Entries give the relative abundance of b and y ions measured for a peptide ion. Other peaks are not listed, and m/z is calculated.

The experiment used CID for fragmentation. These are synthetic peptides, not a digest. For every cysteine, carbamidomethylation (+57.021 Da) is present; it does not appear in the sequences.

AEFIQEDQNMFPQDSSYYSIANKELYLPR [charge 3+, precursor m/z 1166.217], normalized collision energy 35
552.314(2) <y9++>
652.372(3) <y11++>
661.403(1) <y5+>
718.341(2) <b6+>
733.904(2) <y12++>
790.446(1) <y6+>
815.435(3) <y13++>
833.368(2) <b7+>
858.951(3) <y14++>
902.467(6) <y15++>
959.981(6) <y16++>
961.426(3) <b8+>
1024.010(2) <y17++>
1072.537(100) <y18++>
1075.469(4) <b9+>
1103.621(4) <y9+>
1146.071(37) <y19++>
1206.510(6) <b10+>
1211.591(12) <y20++>
1268.612(13) <y21++>
1332.642(6) <y22++>
1353.578(12) <b11+>
1354.103(9) <b23++>
1390.155(13) <y23++>
1454.677(14) <y24++>
1518.706(11) <y25++>
1556.698(2) <b26++>
1613.240(3) <b27++>
1648.782(1) <y27++>

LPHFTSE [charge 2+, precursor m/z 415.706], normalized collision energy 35
148.060(76) <y1+>
211.144(6) <b2+>
235.092(91) <y2+>
310.637(2) <y5++>
336.140(17) <y3+>
342.179(9) <b6++>
348.203(28) <b3+>
359.164(11) <y6++>
483.209(20) <y4+>
495.271(24) <b4+>
596.319(81) <b5+>
620.267(7) <y5+>
683.351(100) <b6+>
717.320(35) <y6+>

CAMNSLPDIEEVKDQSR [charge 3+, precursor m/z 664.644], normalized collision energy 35
232.075(10) <b2+>
262.151(2) <y2+>
317.169(1) <y5++>
363.116(15) <b3+>
366.704(2) <y6++>
390.210(9) <y3+>
431.225(3) <y7++>
477.158(6) <b4+>
495.746(2) <y8++>
505.237(8) <y4+>
552.288(26) <y9++>
564.190(6) <b5+>
609.802(4) <y10++>
633.331(12) <y5+>
658.328(61) <y11++>
677.275(3) <b6+>
714.870(39) <y12++>
732.400(3) <y6+>
744.347(2) <b13++>
758.386(53) <y13++>
774.327(2) <b7+>
801.861(5) <b14++>
815.408(77) <y14++>
861.442(5) <y7+>
865.890(2) <b15++>
880.928(100) <y15++>
889.354(2) <b8+>
909.406(3) <b16++>
916.446(5) <y16++>
990.485(2) <y8+>
1002.438(1) <b9+>
1103.569(2) <y9+>
1315.649(3) <y11+>

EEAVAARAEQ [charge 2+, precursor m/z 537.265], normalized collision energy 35
259.092(6) <b2+>
276.119(4) <y2+>
330.130(8) <b3+>
347.156(6) <y3+>
372.704(6) <y7++>
399.709(5) <b8++>
408.222(8) <y8++>
429.198(16) <b4+>
464.230(23) <b9++>
472.743(12) <y9++>
500.235(17) <b5+>
503.257(30) <y4+>
571.272(7) <b6+>
574.294(48) <y5+>
645.331(100) <y6+>
727.373(7) <b7+>
744.400(16) <y7+>
798.410(7) <b8+>
815.437(19) <y8+>
927.453(35) <b9+>
944.480(2) <y9+>

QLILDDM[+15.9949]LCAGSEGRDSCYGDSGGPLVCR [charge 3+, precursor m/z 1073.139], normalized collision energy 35
322.681(1) <y5++>
335.150(6) <y2+>
355.234(9) <b3+>
423.219(3) <y8++>
434.218(5) <y3+>
468.318(4) <b4+>
509.243(2) <y10++>
547.302(1) <y4+>
583.345(5) <b5+>
590.774(4) <y11++>
644.355(9) <y5+>
670.790(3) <y12++>
698.372(3) <b6+>
701.376(10) <y6+>
714.306(4) <y13++>
758.398(22) <y7+>
771.819(3) <y14++>
838.393(4) <b15++>
845.430(61) <y8+>
849.870(10) <y15++>
878.380(66) <y16++>
895.906(7) <b16++>
939.422(5) <b17++>
942.902(15) <y17++>
958.491(12) <b8+>
960.457(13) <y9+>
986.418(31) <y18++>
1014.929(78) <y19++>
1017.478(29) <y10+>
1019.437(7) <b18++>
1050.447(55) <y20++>
1100.969(5) <b19++>
1118.522(6) <b9+>
1129.480(1) <b20++>
1130.462(58) <y21++>
1180.542(14) <y11+>
1186.993(38) <b21++>
1189.559(8) <b10+>
1230.509(8) <b22++>
1246.581(2) <b11+>
1259.020(2) <b23++>
1260.522(40) <y23++>
1287.531(9) <b24++>
1318.036(81) <y24++>
1333.613(4) <b12+>
1336.057(2) <b25++>
1340.572(7) <y12+>
1375.549(97) <y25++>
1392.599(5) <b26++>
1427.604(15) <y13+>
1432.091(100) <y26++>
1442.133(8) <b27++>
1462.655(6) <b13+>
1488.633(66) <y27++>
1519.677(2) <b14+>
1522.149(3) <b28++>
1542.631(4) <y14+>
1545.175(1) <y28++>
1675.778(2) <b15+>
1790.805(2) <b16+>

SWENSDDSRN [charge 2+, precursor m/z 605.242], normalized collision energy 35
274.119(74) <b2+>
289.162(4) <y2+>
376.194(33) <y3+>
403.161(28) <b3+>
404.165(5) <y7++>
468.686(5) <y8++>
491.221(20) <y4+>
517.204(14) <b4+>
539.215(29) <b9++>
561.726(10) <y9++>
693.280(31) <y6+>
719.263(7) <b6+>
807.323(81) <y7+>
834.290(11) <b7+>
921.322(1) <b8+>
936.365(100) <y8+>
1077.423(16) <b9+>

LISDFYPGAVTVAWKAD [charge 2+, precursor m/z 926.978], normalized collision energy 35
333.177(9) <y3+>
429.234(6) <b4+>
519.256(7) <y4+>
557.798(3) <y11++>
576.303(6) <b5+>
590.293(39) <y5+>
639.330(6) <y12++>
689.362(11) <y6+>
712.864(10) <y13++>
739.366(30) <b6+>
770.378(8) <y14++>
790.409(20) <y7+>
813.894(19) <y15++>
836.419(7) <b7+>
860.459(19) <b16++>
870.436(49) <y16++>
889.478(27) <y8+>
893.440(24) <b8+>
960.515(2) <y9+>
964.477(9) <b9+>
1017.536(15) <y10+>
1063.546(12) <b10+>
1114.589(100) <y11+>
1164.594(44) <b11+>
1263.662(25) <b12+>
1277.652(18) <y12+>
1334.699(10) <b13+>
1424.721(9) <y13+>
1520.778(19) <b14+>
1539.748(4) <y14+>
1626.780(3) <y15+>